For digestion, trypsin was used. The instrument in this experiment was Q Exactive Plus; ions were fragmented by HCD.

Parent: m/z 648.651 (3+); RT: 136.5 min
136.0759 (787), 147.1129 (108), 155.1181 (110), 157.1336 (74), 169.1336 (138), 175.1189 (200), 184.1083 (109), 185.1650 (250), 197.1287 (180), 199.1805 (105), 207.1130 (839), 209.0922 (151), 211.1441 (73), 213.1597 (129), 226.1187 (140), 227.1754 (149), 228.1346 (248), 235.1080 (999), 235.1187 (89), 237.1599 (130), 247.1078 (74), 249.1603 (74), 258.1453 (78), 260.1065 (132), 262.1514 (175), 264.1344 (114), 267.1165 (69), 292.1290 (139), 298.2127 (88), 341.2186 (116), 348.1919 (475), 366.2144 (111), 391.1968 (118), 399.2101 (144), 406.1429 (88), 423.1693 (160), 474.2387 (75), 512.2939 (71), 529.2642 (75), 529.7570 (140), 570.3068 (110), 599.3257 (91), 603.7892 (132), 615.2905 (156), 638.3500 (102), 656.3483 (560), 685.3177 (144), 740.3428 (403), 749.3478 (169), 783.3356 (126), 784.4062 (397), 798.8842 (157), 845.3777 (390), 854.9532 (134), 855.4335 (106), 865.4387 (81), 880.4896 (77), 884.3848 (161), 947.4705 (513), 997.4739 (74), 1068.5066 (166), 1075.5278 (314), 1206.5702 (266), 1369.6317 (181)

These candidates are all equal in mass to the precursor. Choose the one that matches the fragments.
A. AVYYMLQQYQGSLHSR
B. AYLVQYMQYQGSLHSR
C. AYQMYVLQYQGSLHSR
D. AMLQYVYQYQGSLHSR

It is B, AYLVQYMQYQGSLHSR. b and y ion matches: 11 for A, 20 for B, 13 for C and 11 for D.

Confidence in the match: high
Assigned peaks:
- 136.0759: imm Y
- 175.1189: y1
- 185.1650: int. LV-CO
- 207.1130: a2
- 213.1597: int. LV
- 228.1346: int. VQ
- 235.1080: b2
- 258.1453: int. GSL
- 260.1065: int. MQ
- 262.1514: y2
- 264.1344: int. QY-CO
- 292.1290: int. QY
- 341.2186: int. LVQ
- 348.1919: b3
- 391.1968: int. VQY
- 399.2101: y3
- 423.1693: int. QYM
- 474.2387: y8++
- 512.2939: y4
- 529.2642: y9-H2O++
- 529.7570: y9-NH3++
- 599.3257: y5
- 603.7892: y10++
- 656.3483: y6
- 685.3177: y11++
- 740.3428: y12-H2O++
- 749.3478: y12++
- 784.4062: y7
- 798.8842: y13++
- 855.4335: y14++
- 947.4705: y8
- 997.4739: b8
- 1075.5278: y9
- 1206.5702: y10
- 1369.6317: y11